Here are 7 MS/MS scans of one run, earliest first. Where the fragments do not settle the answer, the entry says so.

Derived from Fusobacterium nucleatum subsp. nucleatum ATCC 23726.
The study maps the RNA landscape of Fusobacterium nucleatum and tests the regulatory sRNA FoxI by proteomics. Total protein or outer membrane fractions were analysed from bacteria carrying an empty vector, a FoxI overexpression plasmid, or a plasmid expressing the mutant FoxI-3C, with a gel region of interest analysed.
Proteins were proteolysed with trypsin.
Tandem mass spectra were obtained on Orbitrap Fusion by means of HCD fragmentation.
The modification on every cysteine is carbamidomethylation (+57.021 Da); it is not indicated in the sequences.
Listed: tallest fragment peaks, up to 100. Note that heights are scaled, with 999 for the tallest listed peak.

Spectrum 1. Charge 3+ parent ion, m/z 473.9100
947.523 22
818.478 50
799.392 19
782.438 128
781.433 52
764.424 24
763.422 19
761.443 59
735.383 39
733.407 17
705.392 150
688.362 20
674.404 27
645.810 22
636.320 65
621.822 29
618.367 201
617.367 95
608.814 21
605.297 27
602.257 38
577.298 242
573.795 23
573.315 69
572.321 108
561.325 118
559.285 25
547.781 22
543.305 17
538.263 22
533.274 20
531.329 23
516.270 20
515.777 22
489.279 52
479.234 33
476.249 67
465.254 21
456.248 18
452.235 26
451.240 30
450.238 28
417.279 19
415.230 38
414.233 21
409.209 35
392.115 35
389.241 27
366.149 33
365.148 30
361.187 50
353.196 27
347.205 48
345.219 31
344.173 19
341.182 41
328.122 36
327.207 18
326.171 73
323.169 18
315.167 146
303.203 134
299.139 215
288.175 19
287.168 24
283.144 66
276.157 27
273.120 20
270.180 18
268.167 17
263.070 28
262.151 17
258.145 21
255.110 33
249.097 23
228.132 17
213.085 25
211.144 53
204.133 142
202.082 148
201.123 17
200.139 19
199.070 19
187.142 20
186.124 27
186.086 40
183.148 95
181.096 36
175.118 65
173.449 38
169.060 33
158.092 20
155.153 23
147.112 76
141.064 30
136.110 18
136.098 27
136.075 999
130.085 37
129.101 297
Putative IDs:
* (+26.02)-IADM(+15.99)EIKTETAR (0.85)
Mass error: +0.5 ppm
Protein: Acyl-CoA dehydrogenase, C-terminal domain protein (acdA, D5REL3)
Protein's organism: Fusobacterium nucleatum
Peaks accounted for: y1-NH3 (158.092); y1 (175.118); a2 (183.148); b2 (211.144); b3 (326.171); y3 (347.205); y6++ (353.196); b4-CH4SO (409.209); y8-H2O++ (465.254); y4 (476.249); y9++ (547.781); y5-H2O (559.285); y5 (577.298); b5 (602.257); y10++ (605.297); y6-NH3 (688.362); y6 (705.392); y7 (818.478); y8 (947.523)

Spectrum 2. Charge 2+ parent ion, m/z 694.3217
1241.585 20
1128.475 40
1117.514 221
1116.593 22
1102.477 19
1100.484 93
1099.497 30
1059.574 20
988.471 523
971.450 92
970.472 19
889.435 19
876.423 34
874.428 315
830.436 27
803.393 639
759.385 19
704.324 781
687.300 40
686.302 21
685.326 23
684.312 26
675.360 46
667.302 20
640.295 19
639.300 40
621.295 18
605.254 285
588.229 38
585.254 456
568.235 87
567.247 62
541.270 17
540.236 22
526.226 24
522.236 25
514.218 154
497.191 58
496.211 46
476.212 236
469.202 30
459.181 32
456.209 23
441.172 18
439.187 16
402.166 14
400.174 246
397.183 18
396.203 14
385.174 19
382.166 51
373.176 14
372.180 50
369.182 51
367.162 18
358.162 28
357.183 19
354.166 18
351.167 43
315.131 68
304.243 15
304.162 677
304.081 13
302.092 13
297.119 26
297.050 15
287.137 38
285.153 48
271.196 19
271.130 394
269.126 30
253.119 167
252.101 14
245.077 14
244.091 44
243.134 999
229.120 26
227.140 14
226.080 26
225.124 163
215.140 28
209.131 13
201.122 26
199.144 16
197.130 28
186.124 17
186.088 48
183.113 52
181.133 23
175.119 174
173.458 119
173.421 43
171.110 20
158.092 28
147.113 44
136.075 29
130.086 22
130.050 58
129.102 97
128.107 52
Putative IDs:
* (+42.01)-DLENAVVEGDER (0.30)
Peaks accounted for: a1 (130.050); y1-NH3 (158.092); y1 (175.119); int NA (186.088); int VV (199.144); int VE-CO (201.122); int VE (229.120); a2 (243.134); int EN (244.091); int DE (245.077); b2-H2O (253.119); b2 (271.130); y2-NH3 (287.137); int ENA-H2O (297.119); y2 (304.162); int ENA (315.131); a3 (372.180); b3-H2O (382.166); b3 (400.174); y3-NH3 (402.166); y4-NH3 (459.181); y4 (476.212); b4-NH3 (497.191); b4 (514.218); b5-H2O (567.247); b5 (585.254); y5-NH3 (588.229); y5 (605.254); b6-NH3 (667.302); y6-NH3 (687.300); y6 (704.324); y7 (803.393); y8 (874.428); y9-NH3 (971.450); y9 (988.471); y10-H2O (1099.497); y10-NH3 (1100.484); y10 (1117.514)

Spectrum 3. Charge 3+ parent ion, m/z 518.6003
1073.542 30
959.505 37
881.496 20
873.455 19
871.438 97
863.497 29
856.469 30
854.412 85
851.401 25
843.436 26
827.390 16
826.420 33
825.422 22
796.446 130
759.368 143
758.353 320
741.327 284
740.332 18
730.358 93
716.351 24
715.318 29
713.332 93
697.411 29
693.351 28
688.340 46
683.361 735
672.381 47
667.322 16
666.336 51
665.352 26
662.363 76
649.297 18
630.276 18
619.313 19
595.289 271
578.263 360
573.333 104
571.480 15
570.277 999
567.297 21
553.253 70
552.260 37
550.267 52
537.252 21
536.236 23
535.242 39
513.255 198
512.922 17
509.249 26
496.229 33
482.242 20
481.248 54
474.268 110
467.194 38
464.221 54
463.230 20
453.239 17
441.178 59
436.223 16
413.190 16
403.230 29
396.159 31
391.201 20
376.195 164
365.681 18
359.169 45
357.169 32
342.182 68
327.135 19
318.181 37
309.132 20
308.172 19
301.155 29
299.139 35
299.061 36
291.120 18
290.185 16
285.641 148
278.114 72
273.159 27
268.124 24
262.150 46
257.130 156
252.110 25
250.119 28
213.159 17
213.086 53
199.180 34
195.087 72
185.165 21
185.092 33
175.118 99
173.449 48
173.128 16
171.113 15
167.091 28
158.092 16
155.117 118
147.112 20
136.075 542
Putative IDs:
* (+26.02)-KYYNYLIGHNSR (0.90)
Mass error: +0.3 ppm
Protein: DegT/DnrJ/EryC1/StrS aminotransferase family protein (degT, D5RFH1)
Protein's organism: Fusobacterium nucleatum
Peaks accounted for: imm(Y) (136.075); b1 (155.117); y1-NH3 (158.092); int GH-CO (167.091); int IG (171.113); y1 (175.118); int GH (195.087); int YN-CO (250.119); int HN (252.110); y4++ (257.130); y2 (262.150); int YN (278.114); y5++ (285.641); a2 (290.185); int YY-CO (299.139); b2-NH3 (301.155); int IGH (308.172); int GHN (309.132); b2 (318.181); int YY (327.135); y6++ (342.182); y3-NH3 (359.169); y3 (376.195); int NYL (391.201); b6++ (436.223); int YYN (441.178); b3-H2O (463.230); b3-NH3 (464.221); b3 (481.248); y4-NH3 (496.229); precursor-NH3+++ (512.922); y4 (513.255); y5-H2O (552.260); y5-NH3 (553.253); a4 (567.297); y5 (570.277); b4-NH3 (578.263); b4 (595.289); y6-H2O (665.352); y6-NH3 (666.336); y6 (683.361); a5 (730.358); b5-H2O (740.332); b5-NH3 (741.327); b5 (758.353); y7 (796.446); a6 (843.436); b6-NH3 (854.412); b6 (871.438); y8 (959.505); y9 (1073.542)

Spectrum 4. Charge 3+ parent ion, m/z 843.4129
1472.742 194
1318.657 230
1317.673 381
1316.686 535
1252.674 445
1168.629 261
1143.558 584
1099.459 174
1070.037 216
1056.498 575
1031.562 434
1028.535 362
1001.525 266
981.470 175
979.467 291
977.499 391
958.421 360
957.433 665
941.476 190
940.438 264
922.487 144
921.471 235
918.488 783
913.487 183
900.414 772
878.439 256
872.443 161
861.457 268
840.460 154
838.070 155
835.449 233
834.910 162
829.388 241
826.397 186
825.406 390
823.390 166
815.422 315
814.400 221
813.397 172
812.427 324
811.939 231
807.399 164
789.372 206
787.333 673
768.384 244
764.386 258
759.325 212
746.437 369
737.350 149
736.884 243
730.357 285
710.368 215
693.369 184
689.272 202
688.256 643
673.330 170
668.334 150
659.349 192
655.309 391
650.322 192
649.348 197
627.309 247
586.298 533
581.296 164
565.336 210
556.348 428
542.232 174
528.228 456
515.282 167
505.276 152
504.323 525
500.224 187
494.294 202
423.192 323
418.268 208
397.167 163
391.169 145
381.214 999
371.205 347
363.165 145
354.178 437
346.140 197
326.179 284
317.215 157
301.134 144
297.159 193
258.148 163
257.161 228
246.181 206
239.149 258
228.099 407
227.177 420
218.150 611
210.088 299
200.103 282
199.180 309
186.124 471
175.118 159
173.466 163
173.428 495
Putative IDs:
* (+26.02)-NSYHCVIGVSGGKDSTFQAIYAK (0.85)
Mass error: +0.1 ppm
Protein: N-acetyl sugar amidotransferase (HMPREF0397_1941, D5RFF6)
Protein's organism: Fusobacterium nucleatum
Peaks accounted for: a2 (200.103); b2-H2O (210.088); y2 (218.150); b2 (228.099); a3 (363.165); y3 (381.214); int HCV (397.167); y4 (494.294); a4 (500.224); b4 (528.228); y5 (565.336); b5 (688.256); y13++ (693.369); y14++ (736.884); a6 (759.325); b6 (787.333); y7 (840.460); b7 (900.414); b8 (957.433); y9 (1028.535); b9 (1056.498); y10 (1143.558); y14 (1472.742)

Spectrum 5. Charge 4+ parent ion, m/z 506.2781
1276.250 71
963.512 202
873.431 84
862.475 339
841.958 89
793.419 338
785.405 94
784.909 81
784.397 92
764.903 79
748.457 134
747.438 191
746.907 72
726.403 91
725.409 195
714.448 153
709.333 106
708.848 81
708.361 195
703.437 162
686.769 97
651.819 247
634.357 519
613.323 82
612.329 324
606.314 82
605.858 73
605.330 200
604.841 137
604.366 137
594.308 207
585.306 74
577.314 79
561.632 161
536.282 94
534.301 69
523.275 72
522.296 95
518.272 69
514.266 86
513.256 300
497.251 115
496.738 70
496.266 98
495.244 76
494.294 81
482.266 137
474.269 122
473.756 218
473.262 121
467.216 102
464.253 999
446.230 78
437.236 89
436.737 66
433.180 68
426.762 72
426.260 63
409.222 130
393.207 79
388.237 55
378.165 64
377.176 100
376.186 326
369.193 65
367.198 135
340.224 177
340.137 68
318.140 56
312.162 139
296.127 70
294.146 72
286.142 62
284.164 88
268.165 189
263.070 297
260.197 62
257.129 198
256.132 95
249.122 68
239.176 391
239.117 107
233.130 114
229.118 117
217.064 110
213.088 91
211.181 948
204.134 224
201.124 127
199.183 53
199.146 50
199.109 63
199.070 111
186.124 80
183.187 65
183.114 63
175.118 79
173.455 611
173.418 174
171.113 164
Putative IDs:
* (+26.02)-LVTPGLIDSHTHLVHGGSR (0.80)
Peaks accounted for: y1 (175.118); a2 (211.181); b2 (239.176); int TPG (256.132); y5++ (257.129); int PGL (268.165); b3 (340.224); y9-H2O++ (473.262); y9-NH3++ (473.756); y9++ (482.266); b5 (494.294); y5-H2O (495.244); y5 (513.256); y16+++ (561.632); y11-H2O++ (585.306); y11++ (594.308); y6 (612.329); y12++ (651.819); y13++ (708.361); y7 (725.409); y14++ (764.903); y15-H2O++ (784.397); y15-NH3++ (784.909); y15-NH3++ isotope (785.405); y15++ (793.419); y8 (862.475); y9 (963.512)

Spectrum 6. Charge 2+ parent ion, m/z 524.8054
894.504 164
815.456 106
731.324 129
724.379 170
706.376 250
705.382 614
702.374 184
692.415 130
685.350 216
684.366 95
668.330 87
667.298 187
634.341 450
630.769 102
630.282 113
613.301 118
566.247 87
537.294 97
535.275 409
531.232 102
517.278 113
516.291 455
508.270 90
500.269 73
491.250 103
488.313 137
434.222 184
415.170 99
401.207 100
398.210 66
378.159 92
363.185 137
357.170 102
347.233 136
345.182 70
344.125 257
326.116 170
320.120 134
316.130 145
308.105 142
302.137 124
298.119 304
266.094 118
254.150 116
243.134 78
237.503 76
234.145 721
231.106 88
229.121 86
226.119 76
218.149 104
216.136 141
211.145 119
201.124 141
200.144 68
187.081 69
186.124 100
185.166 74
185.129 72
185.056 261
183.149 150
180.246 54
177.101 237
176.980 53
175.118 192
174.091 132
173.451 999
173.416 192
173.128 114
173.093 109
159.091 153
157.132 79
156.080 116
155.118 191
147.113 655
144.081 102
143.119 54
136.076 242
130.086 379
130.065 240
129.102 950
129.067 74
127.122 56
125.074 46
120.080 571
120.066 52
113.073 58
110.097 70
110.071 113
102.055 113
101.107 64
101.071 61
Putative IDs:
* (+26.02)-KGIFTELSK (0.85)
Mass error: -0.2 ppm
Protein: Phenylalanine--tRNA ligase alpha subunit (pheS, Q8RHB4)
Protein's organism: Fusobacterium nucleatum
Peaks accounted for: imm(K) (101.107); imm(E) (102.055); imm(F) (120.080); a1 (127.122); y1-H2O (129.102); y1-NH3 (130.086); y1 (147.113); b1 (155.118); y2-H2O (216.136); y2 (234.145); y3 (347.233); int IFTE (491.250); precursor-NH3++ (516.291); b6-H2O (684.366); b6-NH3 (685.350); b6 (702.374); y6-H2O (706.376); y6 (724.379); b7 (815.456); y8 (894.504)

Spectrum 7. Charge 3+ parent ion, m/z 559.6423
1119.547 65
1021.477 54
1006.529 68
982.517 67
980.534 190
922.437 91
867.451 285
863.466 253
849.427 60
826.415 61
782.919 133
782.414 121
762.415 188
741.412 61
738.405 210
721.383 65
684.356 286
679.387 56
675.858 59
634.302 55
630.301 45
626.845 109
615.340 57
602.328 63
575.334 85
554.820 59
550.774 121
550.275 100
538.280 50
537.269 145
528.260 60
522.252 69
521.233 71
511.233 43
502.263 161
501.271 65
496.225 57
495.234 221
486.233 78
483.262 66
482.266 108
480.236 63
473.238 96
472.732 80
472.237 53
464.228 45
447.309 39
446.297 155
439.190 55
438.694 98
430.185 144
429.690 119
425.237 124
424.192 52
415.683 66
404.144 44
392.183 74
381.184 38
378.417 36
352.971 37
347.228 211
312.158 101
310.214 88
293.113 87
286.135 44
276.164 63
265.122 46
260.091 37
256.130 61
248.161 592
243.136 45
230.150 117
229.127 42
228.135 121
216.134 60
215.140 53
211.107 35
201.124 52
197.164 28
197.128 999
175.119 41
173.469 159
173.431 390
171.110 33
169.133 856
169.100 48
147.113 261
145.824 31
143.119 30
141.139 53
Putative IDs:
* (+26.02)-IGIDGSKLEYEVVTK (0.85)
Mass error: +1.1 ppm
Protein: Acetate kinase (ackA, D5RD19)
Protein's organism: Fusobacterium nucleatum
Peaks accounted for: y1 (147.113); a2 (169.133); b2 (197.128); int VT (201.124); y4-NH3++ (215.140); int SK (216.134); y2-H2O (230.150); int LE (243.136); y2 (248.161); int EY (293.113); b3 (310.214); y3 (347.228); int YEV (392.183); b4 (425.237); y4 (446.297); b5 (482.266); y9++ (554.820); y5 (575.334); y11++ (626.845); b7-H2O (679.387); y12++ (684.356); y6-NH3 (721.383); y6 (738.405); y7-H2O (849.427); y7 (867.451); y8 (980.534)